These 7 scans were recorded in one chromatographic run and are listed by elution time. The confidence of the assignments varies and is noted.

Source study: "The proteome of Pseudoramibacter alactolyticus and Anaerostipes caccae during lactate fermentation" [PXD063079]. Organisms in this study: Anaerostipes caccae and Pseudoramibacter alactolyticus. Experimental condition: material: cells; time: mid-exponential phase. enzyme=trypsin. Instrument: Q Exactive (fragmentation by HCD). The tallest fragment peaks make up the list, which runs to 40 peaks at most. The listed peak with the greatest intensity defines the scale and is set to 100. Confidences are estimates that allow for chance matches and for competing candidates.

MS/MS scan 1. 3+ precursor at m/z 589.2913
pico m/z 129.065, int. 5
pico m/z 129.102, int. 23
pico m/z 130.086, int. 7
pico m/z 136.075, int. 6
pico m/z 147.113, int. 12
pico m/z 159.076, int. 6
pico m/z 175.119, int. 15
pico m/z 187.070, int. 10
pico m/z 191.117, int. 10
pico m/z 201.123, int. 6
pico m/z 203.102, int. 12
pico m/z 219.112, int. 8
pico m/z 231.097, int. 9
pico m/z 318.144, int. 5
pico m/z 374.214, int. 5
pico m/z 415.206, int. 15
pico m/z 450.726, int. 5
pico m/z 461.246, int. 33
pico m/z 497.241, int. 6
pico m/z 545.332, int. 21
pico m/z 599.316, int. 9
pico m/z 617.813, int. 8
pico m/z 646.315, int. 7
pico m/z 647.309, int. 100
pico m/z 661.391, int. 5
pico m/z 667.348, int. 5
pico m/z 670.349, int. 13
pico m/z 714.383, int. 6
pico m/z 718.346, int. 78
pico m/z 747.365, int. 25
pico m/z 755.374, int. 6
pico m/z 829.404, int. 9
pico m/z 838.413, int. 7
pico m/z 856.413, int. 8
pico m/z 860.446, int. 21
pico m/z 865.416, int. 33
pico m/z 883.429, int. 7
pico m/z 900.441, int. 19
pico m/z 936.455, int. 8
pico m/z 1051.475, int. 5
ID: TEKNLQDAFAGESQAR isolated at M+1
Probability: 0.99
Molecular formula: C73H117N23O28
Matched peaks:
175.119 → y1 +R
374.214 → y3 +QA
461.246 → y4 +S
647.309 → y6 +GE
718.346 → y7 +A
865.416 → y8 +F
936.455 → y9 +A
1051.475 → y10 +D
231.097 → b2 +TE
714.383 → b6
829.404 → b7 +D
415.206 → b7(2+)
900.441 → b8 +A
450.726 → b8(2+)
203.102 → a2
129.065 → int(AG)
159.076 → int(DA-CO)
187.070 → int(DA)
191.117 → int(AF-CO)
219.112 → int(AF)

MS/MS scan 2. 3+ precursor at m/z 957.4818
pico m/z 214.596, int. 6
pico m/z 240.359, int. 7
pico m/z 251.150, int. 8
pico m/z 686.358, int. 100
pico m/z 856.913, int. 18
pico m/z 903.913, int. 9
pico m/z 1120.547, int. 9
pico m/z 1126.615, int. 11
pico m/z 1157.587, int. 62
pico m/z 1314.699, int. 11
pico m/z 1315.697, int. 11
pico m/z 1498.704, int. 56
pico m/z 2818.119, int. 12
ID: RSFATTPPALDPEDPRNPALQEQYR isolated at M+1
Probability: 0.60
Other possibilities: other [0.40]
Matched peaks:
686.358 → y11(2+)
856.913 → y14(2+) +PED
1157.587 → b11
1498.704 → b14 +PED

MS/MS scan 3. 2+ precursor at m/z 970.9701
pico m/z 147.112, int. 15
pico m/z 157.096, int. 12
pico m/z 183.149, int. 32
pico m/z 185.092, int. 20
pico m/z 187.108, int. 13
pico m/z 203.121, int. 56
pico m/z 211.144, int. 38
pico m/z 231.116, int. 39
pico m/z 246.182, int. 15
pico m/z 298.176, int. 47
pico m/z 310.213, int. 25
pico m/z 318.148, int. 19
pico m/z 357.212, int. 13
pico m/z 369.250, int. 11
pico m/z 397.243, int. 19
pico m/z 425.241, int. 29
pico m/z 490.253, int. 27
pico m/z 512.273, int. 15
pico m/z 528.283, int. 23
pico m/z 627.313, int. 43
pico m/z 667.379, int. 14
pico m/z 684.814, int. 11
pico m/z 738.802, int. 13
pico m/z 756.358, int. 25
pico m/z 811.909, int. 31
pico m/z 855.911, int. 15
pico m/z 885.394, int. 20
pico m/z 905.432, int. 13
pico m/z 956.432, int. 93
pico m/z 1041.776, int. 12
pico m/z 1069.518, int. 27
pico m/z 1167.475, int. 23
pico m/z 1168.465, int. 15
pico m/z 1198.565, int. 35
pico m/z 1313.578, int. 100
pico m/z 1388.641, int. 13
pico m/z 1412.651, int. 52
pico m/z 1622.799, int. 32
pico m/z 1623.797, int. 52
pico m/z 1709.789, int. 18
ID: MVSPLVDEIAEEHDEVK isolated at M+1
Probability: 0.99
Molecular formula: C83H134N20O31S
Matched peaks:
147.112 → y1 +K
246.182 → y2 +V
490.253 → y4 +DE
627.313 → y5 +H
756.358 → y6 +E
885.394 → y7 +E
956.432 → y8 +A
1069.518 → y9 +I
1198.565 → y10 +E
1313.578 → y11 +D
1412.651 → y12 +V
1622.799 → y14 +PL
811.909 → y14(2+)
1709.789 → y15 +S
231.116 → b2 +MV
318.148 → b3 +S
528.283 → b5 +PL
357.212 → y3-H2O
203.121 → a2
157.096 → int(SP-CO)
183.149 → int(PL-CO)
185.092 → int(SP)
187.108 → int(VS)
211.144 → int(PL)
298.176 → int(SPL)
310.213 → int(PLV)
397.243 → int(VSPL)
425.241 → int(PLVD)
1623.797 → y14 iso1

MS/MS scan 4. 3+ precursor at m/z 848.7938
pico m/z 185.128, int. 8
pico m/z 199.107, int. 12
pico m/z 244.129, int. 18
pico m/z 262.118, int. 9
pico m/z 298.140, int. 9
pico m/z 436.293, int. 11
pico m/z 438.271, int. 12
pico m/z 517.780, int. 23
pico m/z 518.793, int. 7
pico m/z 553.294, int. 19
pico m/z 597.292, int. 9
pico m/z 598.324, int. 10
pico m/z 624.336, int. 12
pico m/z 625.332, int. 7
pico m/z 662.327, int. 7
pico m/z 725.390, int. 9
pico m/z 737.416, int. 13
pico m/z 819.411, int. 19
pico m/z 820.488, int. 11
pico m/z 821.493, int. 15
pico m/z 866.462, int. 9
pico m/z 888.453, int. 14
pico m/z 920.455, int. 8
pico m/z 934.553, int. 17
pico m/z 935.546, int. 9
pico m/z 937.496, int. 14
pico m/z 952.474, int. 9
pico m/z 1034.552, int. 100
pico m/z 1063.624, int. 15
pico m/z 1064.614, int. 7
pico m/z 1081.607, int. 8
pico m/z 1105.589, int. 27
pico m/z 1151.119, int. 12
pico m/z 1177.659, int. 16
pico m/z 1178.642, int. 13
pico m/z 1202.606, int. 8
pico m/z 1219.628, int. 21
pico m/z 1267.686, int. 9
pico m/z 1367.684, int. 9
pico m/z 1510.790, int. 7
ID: AATPPLKAALENFNAPAELADKYK isolated at M+1
Probability: 0.50
Other possibilities: AATPPLKAALEN[Deamidated]FNAPAELADKYK [0.40]; AATPPLKAALENFN[Deamidated]APAELADKYK [0.05]
A deamidated peptide is hard to tell from a heavier isotope of the unmodified one.
Matched peaks for the leading candidate:
438.271 → y3 +KYK
553.294 → y4 +D
624.336 → y5 +A
737.416 → y6 +L
866.462 → y7 +E
937.496 → y8 +A
1034.552 → y9 +P
517.780 → y9(2+)
1105.589 → y10 +A
1219.628 → y11 +N
244.129 → b3 +AAT
821.493 → b9
1063.624 → b11 +LE
1177.659 → b12 +N
1202.606 → y11-NH3
888.453 → y16-H2O(2+)
185.128 → int(AL)
199.107 → int(TP)
262.118 → int(NF)
298.140 → int(PAE)
436.293 → int(PPLK)
597.292 → int(PAELAD)

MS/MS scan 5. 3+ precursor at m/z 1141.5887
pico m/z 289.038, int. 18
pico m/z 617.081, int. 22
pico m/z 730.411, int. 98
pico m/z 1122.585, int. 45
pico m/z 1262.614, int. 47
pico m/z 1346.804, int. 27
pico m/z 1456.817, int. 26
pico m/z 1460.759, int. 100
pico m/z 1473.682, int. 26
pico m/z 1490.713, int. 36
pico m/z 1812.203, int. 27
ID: ISLFC[Carbamidomethyl]NVDKNAVVSNLDAPELYEVPLMLEK isolated at M+2
Probability: 0.55
Other possibilities: other [0.45]
Matched peaks:
730.411 → y6
1262.614 → b11
1460.759 → b13 +VV

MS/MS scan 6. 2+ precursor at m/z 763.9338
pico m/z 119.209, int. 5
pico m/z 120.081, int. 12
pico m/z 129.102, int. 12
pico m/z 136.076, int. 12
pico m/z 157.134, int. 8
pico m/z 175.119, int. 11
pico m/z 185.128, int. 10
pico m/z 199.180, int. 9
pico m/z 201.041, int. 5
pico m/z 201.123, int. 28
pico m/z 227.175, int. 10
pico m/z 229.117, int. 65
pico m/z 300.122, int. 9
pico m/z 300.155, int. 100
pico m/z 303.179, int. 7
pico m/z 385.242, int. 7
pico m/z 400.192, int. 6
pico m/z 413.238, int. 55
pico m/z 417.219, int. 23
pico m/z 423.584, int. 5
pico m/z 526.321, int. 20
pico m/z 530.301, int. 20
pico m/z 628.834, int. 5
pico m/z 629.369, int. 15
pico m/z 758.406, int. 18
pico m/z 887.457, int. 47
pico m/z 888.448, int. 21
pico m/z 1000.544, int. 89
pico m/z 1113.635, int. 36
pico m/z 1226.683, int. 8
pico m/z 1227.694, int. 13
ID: DLALIIEEVLNQR isolated at M+1
Probability: 0.99
Molecular formula: C67H116N18O22
Matched peaks:
175.119 → y1 +R
303.179 → y2 +Q
417.219 → y3 +N
530.301 → y4 +L
629.369 → y5 +V
758.406 → y6 +E
887.457 → y7 +E
1000.544 → y8 +I
1113.635 → y9 +I
229.117 → b2 +DL
300.155 → b3 +A
413.238 → b4 +L
526.321 → b5 +I
400.192 → y3-NH3
201.123 → a2
385.242 → a4
157.134 → int(LA-CO)
185.128 → int(LA)
199.180 → int(LI-CO)
227.175 → int(LI)

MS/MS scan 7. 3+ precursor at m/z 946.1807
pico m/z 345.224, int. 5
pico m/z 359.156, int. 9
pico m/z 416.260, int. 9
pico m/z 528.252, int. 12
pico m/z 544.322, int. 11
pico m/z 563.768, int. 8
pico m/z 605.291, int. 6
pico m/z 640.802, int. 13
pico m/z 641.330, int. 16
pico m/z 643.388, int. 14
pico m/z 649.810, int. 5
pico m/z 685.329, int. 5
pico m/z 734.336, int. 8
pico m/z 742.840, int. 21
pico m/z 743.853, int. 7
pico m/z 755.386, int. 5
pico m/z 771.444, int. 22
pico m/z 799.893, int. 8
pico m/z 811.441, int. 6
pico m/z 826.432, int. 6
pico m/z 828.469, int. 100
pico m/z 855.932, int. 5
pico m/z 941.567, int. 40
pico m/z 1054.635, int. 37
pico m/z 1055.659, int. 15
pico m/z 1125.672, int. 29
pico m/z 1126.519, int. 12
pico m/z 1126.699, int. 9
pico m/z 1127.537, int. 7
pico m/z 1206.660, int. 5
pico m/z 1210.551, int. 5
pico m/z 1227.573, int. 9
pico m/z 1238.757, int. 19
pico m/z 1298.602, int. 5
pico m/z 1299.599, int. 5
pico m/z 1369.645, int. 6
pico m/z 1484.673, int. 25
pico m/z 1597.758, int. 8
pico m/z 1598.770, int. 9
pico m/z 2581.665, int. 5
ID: HSGFVINADNATAADILALIGQVQAAVR isolated at M+1
Probability: 0.99
Molecular formula: C124H203N37O39
Matched peaks:
345.224 → y3 +AVR
416.260 → y4 +A
544.322 → y5 +Q
643.388 → y6 +V
771.444 → y7 +Q
828.469 → y8 +G
1054.635 → y10 +LI
1125.672 → y11 +A
1238.757 → y12 +L
528.252 → b5
755.386 → b7 +IN
1126.519 → b11
563.768 → b11(2+)
1227.573 → b12 +T
1298.602 → b13 +A
649.810 → b13(2+)
1369.645 → b14 +A
685.329 → b14(2+)
1484.673 → b15 +D
742.840 → b15(2+)
1597.758 → b16 +I
855.932 → b17(2+) +L
811.441 → y8-NH3
1210.551 → b12-NH3
605.291 → b12-H2O(2+)
640.802 → b13-H2O(2+)
734.336 → b15-NH3(2+)
359.156 → int(TAAD)
1299.599 → b13 iso1
1598.770 → b16 iso1